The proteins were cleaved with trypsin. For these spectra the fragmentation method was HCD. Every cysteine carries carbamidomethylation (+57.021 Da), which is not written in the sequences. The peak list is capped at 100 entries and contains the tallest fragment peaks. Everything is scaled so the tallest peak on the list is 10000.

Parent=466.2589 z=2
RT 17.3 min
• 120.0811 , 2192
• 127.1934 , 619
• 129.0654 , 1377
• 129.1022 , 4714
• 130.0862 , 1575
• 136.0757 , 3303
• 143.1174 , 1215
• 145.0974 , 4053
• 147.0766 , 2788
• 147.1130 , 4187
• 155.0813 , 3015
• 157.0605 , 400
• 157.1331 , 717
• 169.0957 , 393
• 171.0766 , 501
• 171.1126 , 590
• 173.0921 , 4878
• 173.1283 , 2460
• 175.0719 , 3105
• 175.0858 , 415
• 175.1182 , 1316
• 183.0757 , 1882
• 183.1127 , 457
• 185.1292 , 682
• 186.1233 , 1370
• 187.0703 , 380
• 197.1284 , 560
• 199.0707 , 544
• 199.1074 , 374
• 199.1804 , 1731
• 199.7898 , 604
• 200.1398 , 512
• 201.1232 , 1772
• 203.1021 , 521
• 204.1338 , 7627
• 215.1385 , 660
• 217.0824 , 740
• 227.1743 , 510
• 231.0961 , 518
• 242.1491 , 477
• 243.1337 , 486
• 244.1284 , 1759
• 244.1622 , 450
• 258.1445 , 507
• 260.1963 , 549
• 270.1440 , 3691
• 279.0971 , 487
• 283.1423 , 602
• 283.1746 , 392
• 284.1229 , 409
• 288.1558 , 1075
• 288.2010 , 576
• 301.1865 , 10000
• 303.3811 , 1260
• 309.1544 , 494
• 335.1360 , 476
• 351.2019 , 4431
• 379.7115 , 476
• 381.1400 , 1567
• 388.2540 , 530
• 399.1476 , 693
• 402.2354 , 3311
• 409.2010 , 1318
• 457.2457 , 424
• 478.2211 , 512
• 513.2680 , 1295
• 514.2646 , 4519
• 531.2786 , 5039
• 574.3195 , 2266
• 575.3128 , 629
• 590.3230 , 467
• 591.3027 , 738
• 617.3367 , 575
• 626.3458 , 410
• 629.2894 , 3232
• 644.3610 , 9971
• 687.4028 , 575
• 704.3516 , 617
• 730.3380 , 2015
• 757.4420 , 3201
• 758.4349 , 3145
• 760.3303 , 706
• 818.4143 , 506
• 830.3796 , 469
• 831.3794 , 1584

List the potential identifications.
{"SSILETPGK": 0.99}

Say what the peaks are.
y(1)-H2O (129.1022) | y(1)-NH3 (130.0862) | a(2) (147.0766) | y(1) (147.1130) | int PG (155.0813) | b(2)-H2O (157.0605) | int TP-CO (171.1126) | int SI-CO (173.1283) | b(2) (175.0719) | int SI-H2O (183.1127) | y(2)-H2O (186.1233) | int TP (199.1074) | int IL-CO (199.1804) | int SI (201.1232) | int ET-CO (203.1021) | y(2) (204.1338) | int LE-CO (215.1385) | int IL (227.1743) | int ET (231.0961) | int LE (243.1337) | b(3)-H2O (270.1440) | y(3)-H2O (283.1746) | b(3) (288.1558) | y(3) (301.1865) | y(4) (402.2354) | y(5)-H2O (513.2680) | y(5) (531.2786) | y(6)-H2O (626.3458) | y(6) (644.3610) | y(7) (757.4420)

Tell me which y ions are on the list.
y1, y2, y3, y4, y5, y6 and y7.

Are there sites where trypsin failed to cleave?
Count: 0.

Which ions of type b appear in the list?
b2 and b3.

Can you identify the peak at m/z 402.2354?
The peak at m/z 402.2354 is assigned to y(4), which represents the last 4 residues (TPGK), charge 1+.